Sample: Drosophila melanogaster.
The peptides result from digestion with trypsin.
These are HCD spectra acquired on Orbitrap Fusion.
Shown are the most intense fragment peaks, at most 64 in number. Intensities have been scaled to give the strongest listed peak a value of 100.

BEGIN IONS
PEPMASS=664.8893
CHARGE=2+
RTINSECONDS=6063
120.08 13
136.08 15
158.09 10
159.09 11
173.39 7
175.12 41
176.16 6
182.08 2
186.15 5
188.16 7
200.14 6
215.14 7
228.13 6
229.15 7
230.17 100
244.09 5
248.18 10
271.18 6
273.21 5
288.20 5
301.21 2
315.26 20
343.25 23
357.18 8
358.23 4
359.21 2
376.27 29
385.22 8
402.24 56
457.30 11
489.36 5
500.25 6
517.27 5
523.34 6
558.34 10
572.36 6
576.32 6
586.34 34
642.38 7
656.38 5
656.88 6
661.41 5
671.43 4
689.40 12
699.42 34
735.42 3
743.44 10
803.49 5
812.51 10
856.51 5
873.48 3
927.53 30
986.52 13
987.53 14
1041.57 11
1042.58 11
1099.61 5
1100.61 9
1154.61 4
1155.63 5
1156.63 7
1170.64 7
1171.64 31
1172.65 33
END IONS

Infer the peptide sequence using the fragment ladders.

The 2+ precursor ion, m/z 664.8893, has neutral mass 1327.764 Da.

y series, read from the C-terminus, beginning at water plus a proton (19.018):
y1 175.12: +156.10 = R
y2 288.20: +113.08 = L/I
y3 402.24: +114.04 = N
y4 517.27: +115.03 = D
y6 743.44: +226.17 = a mass that would fit L/I + L/I
y8 986.52: +243.08 = tentatively D + Q, or E + N, order unknown
End of the y ladder to MH+: 342.25 = L/I with the terminal +229.16

The b-ion series, read from the N-terminus, with a start of 1.007 (one proton):
b1 343.25: +342.24 = L/I with the terminal +229.16
b2 457.30: +114.05 = N
b3 586.34: +129.04 = E
b4 699.42: +113.08 = L/I
b5 812.51: +113.09 = L/I
b6 927.53: +115.02 = D
b7 1041.57: +114.04 = N
Last b ion to whole peptide (MH+, less water): 269.19 = tentatively L/I + R, order unknown

The matching peptide is (+229.16)-INELLDNLR; 1327.766 Da is its calculated mass. The ladders do not distinguish L from I.

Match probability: 99%
Ions assigned: cleaved tag = 230.17; y3+ = 402.24; y1+ = 175.12; b4+ = 699.42; b3+ = 586.34; b6+ = 927.53; b1+ = 343.25; a1+ = 315.26; y8+ isotope = 987.53; y8+ = 986.52; b7+ isotope = 1042.58; b7+ = 1041.57; b2+ = 457.30; y1-NH3+ = 158.09; a3+ = 558.34; b5+ = 812.51; y6+ = 743.44; y3-NH3+ = 385.22; int(NEL) = 357.18; int(NL-CO) = 200.14; y2-NH3+ = 271.18; int(NL) = 228.13; y4-NH3+ = 500.25; parent-NH3++ = 656.38; y2+ = 288.20; y4+ = 517.27; int(NE) = 244.09; a4+ = 671.43